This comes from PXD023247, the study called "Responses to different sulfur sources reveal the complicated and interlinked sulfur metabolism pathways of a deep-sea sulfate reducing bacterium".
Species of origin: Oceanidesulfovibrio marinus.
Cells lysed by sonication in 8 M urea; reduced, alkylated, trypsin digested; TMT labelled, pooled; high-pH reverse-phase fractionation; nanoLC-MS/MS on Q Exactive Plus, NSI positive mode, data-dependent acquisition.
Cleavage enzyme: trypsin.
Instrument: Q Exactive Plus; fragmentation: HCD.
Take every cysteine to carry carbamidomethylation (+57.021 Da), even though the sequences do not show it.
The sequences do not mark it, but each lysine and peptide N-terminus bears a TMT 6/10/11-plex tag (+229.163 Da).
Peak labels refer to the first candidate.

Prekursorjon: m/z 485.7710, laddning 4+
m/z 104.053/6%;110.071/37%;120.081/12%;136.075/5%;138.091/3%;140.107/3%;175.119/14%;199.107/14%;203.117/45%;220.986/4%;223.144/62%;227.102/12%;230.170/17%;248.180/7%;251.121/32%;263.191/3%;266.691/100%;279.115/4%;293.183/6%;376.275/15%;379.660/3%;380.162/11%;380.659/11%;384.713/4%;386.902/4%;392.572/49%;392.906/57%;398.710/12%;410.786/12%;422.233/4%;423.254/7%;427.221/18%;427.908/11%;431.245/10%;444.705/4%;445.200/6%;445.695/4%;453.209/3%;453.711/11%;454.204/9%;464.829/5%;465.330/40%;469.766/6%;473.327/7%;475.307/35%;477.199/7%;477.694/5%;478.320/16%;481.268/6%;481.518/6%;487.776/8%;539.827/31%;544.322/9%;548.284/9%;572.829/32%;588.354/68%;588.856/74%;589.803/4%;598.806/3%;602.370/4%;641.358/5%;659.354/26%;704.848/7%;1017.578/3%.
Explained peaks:
175.119 y1+
266.691 y2++
423.254 y5++
487.776 y6++
572.829 y8++
641.358 y9++
427.908 y9+++
431.245 b2+
659.354 b4+
398.710 b5++
427.221 b6++
548.284 b8++
598.806 b9++
704.848 b11++
589.803 b9-H2O++
481.268 p-H2O++++
453.209 internal SIDH
110.071 immonium H
230.170 intact tag
481.518 p-H2O++++ M+1
What it could be:
1. NSIDHGIETPDKR (99%)
Modified residues: only the fixed ones; Precursor error: +1.0 ppm; Explained intensity: 31%; Backbone bonds with an ion: 9 of 12; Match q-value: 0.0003; Precursor neutral mass: 1939.055 Da; Stretches of unproven order: N1-S2, I3-D4, P10-D11